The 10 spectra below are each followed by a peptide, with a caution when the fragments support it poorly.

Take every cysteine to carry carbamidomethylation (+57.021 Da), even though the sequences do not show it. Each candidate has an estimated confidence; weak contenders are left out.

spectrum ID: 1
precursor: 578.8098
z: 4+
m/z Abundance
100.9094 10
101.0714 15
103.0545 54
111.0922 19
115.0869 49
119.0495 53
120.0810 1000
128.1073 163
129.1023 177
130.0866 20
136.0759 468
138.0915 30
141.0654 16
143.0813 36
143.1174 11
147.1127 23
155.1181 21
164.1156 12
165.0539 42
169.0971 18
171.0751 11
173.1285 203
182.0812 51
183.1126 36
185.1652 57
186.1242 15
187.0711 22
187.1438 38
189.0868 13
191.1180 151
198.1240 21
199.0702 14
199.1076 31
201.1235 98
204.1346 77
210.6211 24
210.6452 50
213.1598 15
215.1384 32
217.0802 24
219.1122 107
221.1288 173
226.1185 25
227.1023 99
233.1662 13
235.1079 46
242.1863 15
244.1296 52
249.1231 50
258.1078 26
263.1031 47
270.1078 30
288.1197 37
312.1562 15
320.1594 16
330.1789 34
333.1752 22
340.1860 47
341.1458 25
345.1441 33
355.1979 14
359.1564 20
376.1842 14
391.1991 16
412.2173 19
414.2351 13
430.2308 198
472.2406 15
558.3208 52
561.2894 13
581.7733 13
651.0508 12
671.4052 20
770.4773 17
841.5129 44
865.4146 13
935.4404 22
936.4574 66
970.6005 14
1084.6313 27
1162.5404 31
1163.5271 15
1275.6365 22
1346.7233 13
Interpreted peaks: 147.1127 (y1+); 204.1346 (y2+); 333.1752 (y3+); 430.2308 (y4+); 558.3208 (y5+); 671.4052 (y6+); 770.4773 (y7+); 841.5129 (y8+); 1084.6313 (y10+); 1346.7233 (y12+); 201.1235 (b2+); 129.1023 (y1-H2O+); 130.0866 (y1-NH3+); 186.1242 (y2-H2O+); 412.2173 (y4-H2O+); 183.1126 (b2-H2O+); 330.1789 (b3-H2O+); 173.1285 (a2+); 258.1078 (int AAD); 270.1078 (int ADT-H2O); 288.1197 (int ADT); 320.1594 (int TFA); 355.1979 (int KPE); 359.1564 (int AADT); 376.1842 (int LFD); 391.1991 (int FDK); 414.2351 (int DKAV); 120.0810 (F immonium)
Suggested sequence: VTFAADTLFDFDKAVLKPEGK
Confidence: 0.99
Modifications: none
Explained intensity: 47%
Bonds covered: 11 of 20
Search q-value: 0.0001
Stretches of unproven order: V1-T2, F3-F9, D10-F11, D12-K13

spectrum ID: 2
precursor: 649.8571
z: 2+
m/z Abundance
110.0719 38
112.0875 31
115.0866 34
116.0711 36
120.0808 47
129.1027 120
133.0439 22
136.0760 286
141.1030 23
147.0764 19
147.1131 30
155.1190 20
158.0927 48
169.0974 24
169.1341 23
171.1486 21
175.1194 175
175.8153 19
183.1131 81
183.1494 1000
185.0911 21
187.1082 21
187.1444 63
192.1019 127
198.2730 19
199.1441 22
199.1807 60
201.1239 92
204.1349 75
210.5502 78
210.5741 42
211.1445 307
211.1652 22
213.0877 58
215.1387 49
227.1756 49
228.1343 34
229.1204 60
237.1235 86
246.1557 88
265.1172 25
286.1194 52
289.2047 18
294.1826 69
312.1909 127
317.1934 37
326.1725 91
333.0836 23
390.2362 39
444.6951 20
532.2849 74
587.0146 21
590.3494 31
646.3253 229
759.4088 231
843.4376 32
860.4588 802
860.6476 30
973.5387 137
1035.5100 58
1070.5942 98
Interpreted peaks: 175.1194 (y1+); 246.1557 (y2+); 317.1934 (y3+); 532.2849 (y5+); 646.3253 (y6+); 759.4088 (y7+); 860.4588 (y8+); 973.5387 (y9+); 1070.5942 (y10+); 229.1204 (b2+); 326.1725 (b3+); 158.0927 (y1-NH3+); 843.4376 (y8-NH3+); 201.1239 (a2+); 294.1826 (int PIT-H2O); 312.1909 (int PIT); 112.0875 (R-NH3 immonium)
Suggested sequence: LDPITLNNTAAR
Confidence: 0.99
Modifications: none
Explained intensity: 42%
Bonds covered: 9 of 11
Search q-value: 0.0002
Stretches of unproven order: L1-D2, N8-T9

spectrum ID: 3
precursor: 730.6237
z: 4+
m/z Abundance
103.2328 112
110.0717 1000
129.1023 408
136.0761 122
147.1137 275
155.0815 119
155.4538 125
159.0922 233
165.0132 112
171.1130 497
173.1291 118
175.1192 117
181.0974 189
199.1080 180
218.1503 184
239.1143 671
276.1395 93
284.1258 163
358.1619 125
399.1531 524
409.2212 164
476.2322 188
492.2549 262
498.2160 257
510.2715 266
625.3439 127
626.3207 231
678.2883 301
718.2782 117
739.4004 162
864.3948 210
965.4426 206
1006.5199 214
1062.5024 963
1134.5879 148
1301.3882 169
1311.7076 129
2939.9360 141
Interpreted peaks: 147.1137 (y1+); 218.1503 (y2+); 476.2322 (y4+); 678.2883 (y6+); 864.3948 (y8+); 965.4426 (y9+); 1062.5024 (y10+); 239.1143 (b2+); 409.2212 (b4+); 510.2715 (b5+); 1006.5199 (b9+); 1134.5879 (b10+); 129.1023 (y1-H2O+); 492.2549 (b5-H2O+); 155.0815 (int PG); 171.1130 (int VA); 181.0974 (int TP-H2O); 199.1080 (int TP); 284.1258 (int PGE); 399.1531 (int PGED); 625.3439 (int PVNWK); 110.0717 (H immonium); 159.0922 (W immonium)
Suggested sequence: HTVATPVNWKPGEDVIIPTSVSDEEAK
Confidence: 0.90
Modifications: none
Explained intensity: 78%
Bonds covered: 12 of 26
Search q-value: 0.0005
Stretches of unproven order: H1-T2, V3-A4, P6-W9, P11-I17, S20-V21, S22-D23

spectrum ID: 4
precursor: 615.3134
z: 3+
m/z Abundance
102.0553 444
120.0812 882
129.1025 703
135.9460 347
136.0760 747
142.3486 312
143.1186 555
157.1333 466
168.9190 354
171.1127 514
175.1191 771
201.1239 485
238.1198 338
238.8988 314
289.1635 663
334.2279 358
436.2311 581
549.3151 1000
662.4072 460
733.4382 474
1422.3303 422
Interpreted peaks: 175.1191 (y1+); 289.1635 (y3+); 436.2311 (y4+); 549.3151 (y5+); 662.4072 (y6+); 733.4382 (y7+); 143.1186 (int VA-CO); 171.1127 (int VA); 102.0553 (E immonium); 120.0812 (F immonium); 136.0760 (Y immonium)
Suggested sequence: YKDSM(+15.99)LEEVAILFGGR
Confidence: 0.90
Modifications: oxidation on M5
Explained intensity: 63%
Bonds covered: 6 of 15
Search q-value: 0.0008
Stretches of unproven order: Y1-V9

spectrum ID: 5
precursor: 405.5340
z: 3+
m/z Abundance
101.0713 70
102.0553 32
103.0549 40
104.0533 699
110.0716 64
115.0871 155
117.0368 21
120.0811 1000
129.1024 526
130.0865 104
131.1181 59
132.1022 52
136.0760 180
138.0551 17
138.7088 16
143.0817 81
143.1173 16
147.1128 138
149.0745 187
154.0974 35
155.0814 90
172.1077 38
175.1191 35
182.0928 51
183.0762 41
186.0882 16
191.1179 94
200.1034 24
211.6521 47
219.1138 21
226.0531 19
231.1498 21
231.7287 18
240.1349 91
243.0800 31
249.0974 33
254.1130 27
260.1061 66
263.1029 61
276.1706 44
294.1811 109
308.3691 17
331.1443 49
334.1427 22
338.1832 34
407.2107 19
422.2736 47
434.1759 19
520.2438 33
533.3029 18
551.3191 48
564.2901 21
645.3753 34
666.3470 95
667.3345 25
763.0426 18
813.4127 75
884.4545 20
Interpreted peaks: 147.1128 (y1+); 294.1811 (y2+); 422.2736 (y3+); 551.3191 (y4+); 666.3470 (y5+); 813.4127 (y6+); 407.2107 (y6++); 884.4545 (y7+); 260.1061 (b2+); 331.1443 (b3+); 129.1024 (y1-H2O+); 130.0865 (y1-NH3+); 276.1706 (y2-H2O+); 533.3029 (y4-H2O+); 243.0800 (b2-NH3+); 115.0871 (int AA-CO); 143.0817 (int AA); 172.1077 (int QA-CO); 191.1179 (int AF-CO); 200.1034 (int QA); 219.1138 (int AF); 263.1029 (int FD); 520.2438 (int FDEK); 101.0713 (Q immonium); 102.0553 (E immonium); 104.0533 (M immonium); 120.0811 (F immonium)
Suggested sequence: MQAAFDEKFK
Confidence: 0.99
Modifications: none
Explained intensity: 73%
Bonds covered: 8 of 9
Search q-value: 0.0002
Stretches of unproven order: M1-Q2

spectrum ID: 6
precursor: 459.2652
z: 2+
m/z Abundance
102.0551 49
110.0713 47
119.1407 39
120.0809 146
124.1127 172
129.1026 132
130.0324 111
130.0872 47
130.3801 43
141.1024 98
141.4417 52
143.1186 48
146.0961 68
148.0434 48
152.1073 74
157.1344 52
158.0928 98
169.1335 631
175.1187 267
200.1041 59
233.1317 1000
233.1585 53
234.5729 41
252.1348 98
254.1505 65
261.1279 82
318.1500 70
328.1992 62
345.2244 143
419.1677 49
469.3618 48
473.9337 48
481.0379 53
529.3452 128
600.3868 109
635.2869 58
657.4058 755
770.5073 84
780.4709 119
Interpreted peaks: 175.1187 (y1+); 345.2244 (y3+); 529.3452 (y5+); 600.3868 (y6+); 657.4058 (y7+); 261.1279 (b2+); 318.1500 (b3+); 158.0928 (y1-NH3+); 328.1992 (y3-NH3+); 254.1505 (b3-CH4SO+); 233.1317 (a2+); 200.1041 (int GAA)
Suggested sequence: M(+15.99)IGAAIGIR
Confidence: 0.99
Modifications: oxidation on M1
Explained intensity: 53%
Bonds covered: 5 of 8
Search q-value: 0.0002
Stretches of unproven order: M1-I2, A5-I6, G7-I8

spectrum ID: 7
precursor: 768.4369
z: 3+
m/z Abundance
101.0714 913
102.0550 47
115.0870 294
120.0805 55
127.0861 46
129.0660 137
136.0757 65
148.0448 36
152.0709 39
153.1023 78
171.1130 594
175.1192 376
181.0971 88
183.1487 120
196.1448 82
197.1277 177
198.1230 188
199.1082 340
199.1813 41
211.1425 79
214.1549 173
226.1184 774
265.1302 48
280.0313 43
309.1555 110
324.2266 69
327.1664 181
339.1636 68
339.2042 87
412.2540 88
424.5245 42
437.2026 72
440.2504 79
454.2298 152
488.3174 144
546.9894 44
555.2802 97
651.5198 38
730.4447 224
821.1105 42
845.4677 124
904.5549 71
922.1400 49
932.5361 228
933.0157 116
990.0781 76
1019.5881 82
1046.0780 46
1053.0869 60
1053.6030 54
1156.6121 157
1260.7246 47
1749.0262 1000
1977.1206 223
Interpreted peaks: 175.1192 (y1+); 488.3174 (y4+); 730.4447 (y6+); 845.4677 (y7+); 1156.6121 (y10+); 1749.0262 (y15+); 932.5361 (y16++); 1977.1206 (y17+); 1053.0869 (y18++); 199.1082 (b2+); 327.1664 (b3+); 440.2504 (b4+); 555.2802 (b5+); 181.0971 (b2-H2O+); 309.1555 (b3-H2O+); 171.1130 (a2+); 412.2540 (a4+); 183.1487 (int PI-CO); 197.1277 (int PV); 198.1230 (int PQ-CO); 211.1425 (int PI); 226.1184 (int PQ); 324.2266 (int PIL); 339.2042 (int PQI); 454.2298 (int PQID); 101.0714 (Q immonium); 102.0550 (E immonium)
Suggested sequence: TPQIDPILLRPVDDLELTVR
Confidence: 0.90
Modifications: none
Explained intensity: 77%
Bonds covered: 9 of 19
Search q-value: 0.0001
Stretches of unproven order: T1-P2, P6-R10, P11-D13, L15-E16, L17-V19

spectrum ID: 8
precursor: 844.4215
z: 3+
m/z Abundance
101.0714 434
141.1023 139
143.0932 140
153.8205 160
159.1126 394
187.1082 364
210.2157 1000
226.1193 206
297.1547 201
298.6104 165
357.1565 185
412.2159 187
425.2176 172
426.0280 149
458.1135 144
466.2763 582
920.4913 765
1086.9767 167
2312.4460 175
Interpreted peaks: 466.2763 (y4+); 920.4913 (y8+); 187.1082 (b2+); 412.2159 (b5-H2O+); 159.1126 (a2+); 297.1547 (int PAQ); 357.1565 (int PMQ); 425.2176 (int PAQQ); 101.0714 (Q immonium)
Suggested sequence: SVATAPAQQAAPMQQMPQQTPPPR
Confidence: 0.60
Also possible: something else (confidence 0.40)

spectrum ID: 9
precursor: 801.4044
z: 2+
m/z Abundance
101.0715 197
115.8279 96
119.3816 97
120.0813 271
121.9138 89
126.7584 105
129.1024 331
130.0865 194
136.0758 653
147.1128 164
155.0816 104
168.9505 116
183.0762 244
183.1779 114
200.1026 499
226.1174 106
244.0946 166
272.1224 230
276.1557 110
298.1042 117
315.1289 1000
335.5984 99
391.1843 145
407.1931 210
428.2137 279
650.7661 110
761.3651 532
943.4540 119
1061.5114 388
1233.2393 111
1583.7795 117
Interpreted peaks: 147.1128 (y1+); 276.1557 (y2+); 391.1843 (y3+); 761.3651 (y7+); 1061.5114 (y10+); 200.1026 (b2+); 315.1289 (b3+); 428.2137 (b4+); 129.1024 (y1-H2O+); 130.0865 (y1-NH3+); 183.0762 (b2-NH3+); 298.1042 (b3-NH3+); 244.0946 (int QD); 272.1224 (int PSS); 101.0715 (Q immonium)
Suggested sequence: AQDLLTQAPSSVDEK
Confidence: 0.99
Modifications: none
Explained intensity: 65%
Bonds covered: 8 of 14
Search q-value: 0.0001
Stretches of unproven order: A1-Q2, T6-A8, P9-V12

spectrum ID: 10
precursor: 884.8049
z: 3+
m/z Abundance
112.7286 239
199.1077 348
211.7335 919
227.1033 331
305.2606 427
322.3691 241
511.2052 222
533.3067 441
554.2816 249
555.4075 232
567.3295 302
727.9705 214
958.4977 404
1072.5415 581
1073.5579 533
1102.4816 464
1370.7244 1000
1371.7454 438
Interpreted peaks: 533.3067 (y5+); 1370.7244 (y14+); 567.3295 (b5+); 958.4977 (b8+); 1072.5415 (b9+)
Suggested sequence: RPALEYLDNPLPEAGALALDSSLAR
Confidence: 0.60
Also possible: something else (confidence 0.40)

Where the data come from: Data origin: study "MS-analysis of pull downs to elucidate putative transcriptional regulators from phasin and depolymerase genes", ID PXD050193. organism=Cupriavidus necator H16. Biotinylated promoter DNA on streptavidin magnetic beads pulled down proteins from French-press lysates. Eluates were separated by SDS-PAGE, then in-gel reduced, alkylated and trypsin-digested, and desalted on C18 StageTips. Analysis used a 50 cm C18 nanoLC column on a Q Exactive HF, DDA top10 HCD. The protease here was trypsin. Which instrument? Q Exactive HF. The software merged each recognised isotope cluster into one peak at charge 1.